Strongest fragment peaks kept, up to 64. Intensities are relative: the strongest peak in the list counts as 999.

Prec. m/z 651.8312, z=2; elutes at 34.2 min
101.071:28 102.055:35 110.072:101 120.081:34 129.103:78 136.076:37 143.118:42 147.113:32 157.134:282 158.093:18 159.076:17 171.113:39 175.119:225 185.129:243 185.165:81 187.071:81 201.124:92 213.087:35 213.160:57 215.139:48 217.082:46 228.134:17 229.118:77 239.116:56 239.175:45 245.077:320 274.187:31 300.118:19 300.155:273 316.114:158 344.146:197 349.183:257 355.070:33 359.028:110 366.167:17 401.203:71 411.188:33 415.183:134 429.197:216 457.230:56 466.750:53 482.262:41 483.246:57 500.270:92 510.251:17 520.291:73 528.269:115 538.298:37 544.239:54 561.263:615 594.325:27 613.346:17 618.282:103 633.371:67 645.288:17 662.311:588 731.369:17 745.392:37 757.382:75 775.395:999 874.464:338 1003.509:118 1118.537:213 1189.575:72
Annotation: [(175.119, "y1 +R"), (349.183, "y3 +SS"), (561.263, "y5 +PD"), (662.311, "y6 +T"), (775.395, "y7 +L"), (874.464, "y8 +V"), (1003.509, "y9 +E"), (1118.537, "y10 +D"), (1189.575, "y11 +A"), (185.129, "b2 +LA"), (300.155, "b3 +D"), (429.197, "b4 +E"), (528.269, "b5 +V"), (158.093, "y1-NH3"), (544.239, "y5-NH3"), (645.288, "y6-NH3"), (757.382, "y7-H2O"), (411.188, "b4-H2O"), (510.251, "b5-H2O"), (157.134, "a2"), (401.203, "a4"), (500.270, "a5"), (159.076, "internal AD-CO"), (185.165, "internal VL-CO"), (187.071, "internal AD"), (201.124, "internal EV-CO"), (213.087, "internal PD"), (213.160, "internal VL"), (215.139, "internal LT"), (217.082, "internal DE-CO"), (229.118, "internal EV"), (245.077, "internal DE"), (300.118, "internal PDS"), (316.114, "internal ADE"), (344.146, "internal DEV"), (415.183, "internal ADEV"), (457.230, "internal DEVL"), (102.055, "immonium E")]
Best hit: LADEVLTPDSSR
ID confidence: firm
Modified residues: none | Molecular formula: C54H91N15O22 | Monoisotopic mass: 1301.6463 Da | Mass error: +1.2 ppm | Explained intensity: 84% | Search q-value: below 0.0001 | Source protein: Phosphoribosylaminoimidazole-succinocarboxamide synthase (purC, Q0RB96) | Position in protein: 222-233 | Species: Frankia alni | Measured neutral mass: 1301.648 Da | Stretches of unproven order: P8-D9

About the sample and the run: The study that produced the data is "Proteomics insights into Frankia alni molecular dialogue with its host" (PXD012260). The sample was obtained from Frankia alni ACN14a. Experimental condition: strain: ACN14a. Digestion enzyme: trypsin. The instrument used was Q Exactive.